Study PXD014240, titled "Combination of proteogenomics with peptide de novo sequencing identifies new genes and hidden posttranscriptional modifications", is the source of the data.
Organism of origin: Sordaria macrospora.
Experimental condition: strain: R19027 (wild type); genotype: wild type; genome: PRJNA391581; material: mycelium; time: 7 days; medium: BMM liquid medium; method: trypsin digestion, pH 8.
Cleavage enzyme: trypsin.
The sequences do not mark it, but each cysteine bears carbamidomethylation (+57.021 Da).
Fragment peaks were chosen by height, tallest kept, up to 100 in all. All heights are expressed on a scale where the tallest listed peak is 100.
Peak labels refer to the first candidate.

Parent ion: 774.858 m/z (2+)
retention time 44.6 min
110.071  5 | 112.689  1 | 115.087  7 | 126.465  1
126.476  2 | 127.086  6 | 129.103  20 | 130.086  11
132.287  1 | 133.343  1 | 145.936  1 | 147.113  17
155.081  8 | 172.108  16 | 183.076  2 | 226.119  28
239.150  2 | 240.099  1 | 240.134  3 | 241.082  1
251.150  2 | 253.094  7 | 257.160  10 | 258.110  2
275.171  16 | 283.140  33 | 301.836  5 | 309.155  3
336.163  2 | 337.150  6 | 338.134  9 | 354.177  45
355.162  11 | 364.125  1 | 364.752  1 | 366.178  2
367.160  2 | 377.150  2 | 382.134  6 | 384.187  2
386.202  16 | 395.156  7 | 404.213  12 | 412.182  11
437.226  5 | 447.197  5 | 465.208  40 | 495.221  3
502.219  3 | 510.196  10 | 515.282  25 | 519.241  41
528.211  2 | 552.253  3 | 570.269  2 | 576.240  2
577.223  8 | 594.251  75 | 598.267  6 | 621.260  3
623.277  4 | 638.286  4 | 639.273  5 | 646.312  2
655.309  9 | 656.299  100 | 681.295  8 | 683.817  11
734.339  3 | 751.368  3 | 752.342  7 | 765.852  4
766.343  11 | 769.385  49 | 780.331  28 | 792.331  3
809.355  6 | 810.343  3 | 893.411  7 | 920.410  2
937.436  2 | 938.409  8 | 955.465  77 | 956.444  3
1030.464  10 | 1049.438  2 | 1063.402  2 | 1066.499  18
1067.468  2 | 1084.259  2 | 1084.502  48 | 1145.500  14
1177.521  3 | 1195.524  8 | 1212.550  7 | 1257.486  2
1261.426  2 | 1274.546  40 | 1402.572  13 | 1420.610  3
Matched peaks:
147.11 y1 +K
275.17 y2 +Q
404.21 y3 +E
519.24 y4 +D
656.30 y5 +H
769.39 y6 +I
955.47 y7 +W
1084.50 y8 +E
1212.55 y9 +Q
655.31 y10^2 +P
683.82 y11^2 +G
183.08 b2 +(-17.03)-QA
240.10 b3 +G
337.15 b4 +P
465.21 b5 +Q
594.25 b6 +E
780.33 b7 +W
893.41 b8 +I
1030.46 b9 +H
1145.50 b10 +D
1274.55 b11 +E
129.10 y1-18
130.09 y1-17
257.16 y2-18
386.20 y3-18
502.22 y4-17
638.29 y5-18
639.27 y5-17
751.37 y6-18
1066.50 y8-18
1067.47 y8-17
1195.52 y9-17
598.27 y9-17^2
646.31 y10-18^2
447.20 b5-18
576.24 b6-18
577.22 b6-17
155.08 a2
309.16 a4
765.85 precursor-18^2
766.34 precursor-17^2
226.12 PQ internal
251.15 IH internal
253.09 HD internal
258.11 QE internal
283.14 GPQ internal
354.18 AGPQ internal
355.16 PQE internal
364.13 HDE-18 internal
366.18 IHD internal
382.13 HDE internal
412.18 GPQE internal
437.23 WIH internal
495.22 IHDE internal
510.20 HDEQ internal
552.25 WIHD internal
110.07 immonium H
Top hit: (-17.03)-QAGPQEWIHDEQK, probability 0.99
Mods: cyclisation to pyroglutamate on the N-terminus | Cleavages seen: 11 of 12 | Source protein: Uncharacterized protein (SMACR_12071, A0A8S8ZY69) | Order taken from the database: Q1-A2